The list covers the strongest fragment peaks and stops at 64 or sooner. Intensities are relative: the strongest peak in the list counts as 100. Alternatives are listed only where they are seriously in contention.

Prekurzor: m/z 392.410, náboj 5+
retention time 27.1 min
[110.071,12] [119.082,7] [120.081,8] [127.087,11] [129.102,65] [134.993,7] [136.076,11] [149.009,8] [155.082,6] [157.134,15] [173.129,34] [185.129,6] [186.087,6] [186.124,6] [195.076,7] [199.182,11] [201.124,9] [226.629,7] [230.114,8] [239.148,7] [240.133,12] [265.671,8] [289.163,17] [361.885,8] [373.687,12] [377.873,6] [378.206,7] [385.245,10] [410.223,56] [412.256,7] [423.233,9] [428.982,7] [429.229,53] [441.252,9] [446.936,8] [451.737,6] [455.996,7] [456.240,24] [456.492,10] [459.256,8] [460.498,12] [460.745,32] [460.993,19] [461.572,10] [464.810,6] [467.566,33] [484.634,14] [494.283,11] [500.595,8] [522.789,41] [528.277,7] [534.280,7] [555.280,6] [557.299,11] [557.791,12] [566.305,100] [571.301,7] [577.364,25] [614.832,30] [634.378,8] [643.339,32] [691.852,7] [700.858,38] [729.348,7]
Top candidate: TQKTVDGPSGKLWRDGRG
Confidence in the match: very strong, 99%
PTMs: none; Calculated mass: 1957.0130 Da; Explained intensity: 57%; Cleavages seen: 11 of 17; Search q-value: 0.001; From protein: Glyceraldehyde-3-phosphate dehydrogenase (GAPDH, P04406); Species: Homo sapiens; Measured neutral mass: 1957.014 Da; Order not shown by the fragments: T1-Q2, K11-L12, W13-D15, G16-G18
Fragment annotation: 566.31: y10++; 410.22: y11+++; 429.23: y12+++; 522.79: y9++; 700.86: y13++; 173.13: int TV-CO; 467.57: y13+++; 643.34: y12++; 614.83: y11++; 289.16: y3; 373.69: y6++; 557.79: y10-NH3++; 127.09: int GP-CO; 557.30: b15+++; 494.28: y8++; 441.25: b4-H2O; 201.12: int TV; 500.60: y14+++; 459.26: b4; 230.11: b2; 691.85: y13-H2O++; 378.21: y10+++ M+1; 729.35: y6-NH3; 534.28: y15+++; 571.30: int LWRD; 155.08: int GP; 186.12: int GK; 377.87: y10+++

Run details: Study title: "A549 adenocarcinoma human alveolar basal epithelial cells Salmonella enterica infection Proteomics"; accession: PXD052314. The study's record names Escherichia coli and Homo sapiens. Sample conditions: strain: A549; material: cells. Digestion enzyme: none used. Which instrument and fragmentation? Orbitrap Exploris 480 and HCD.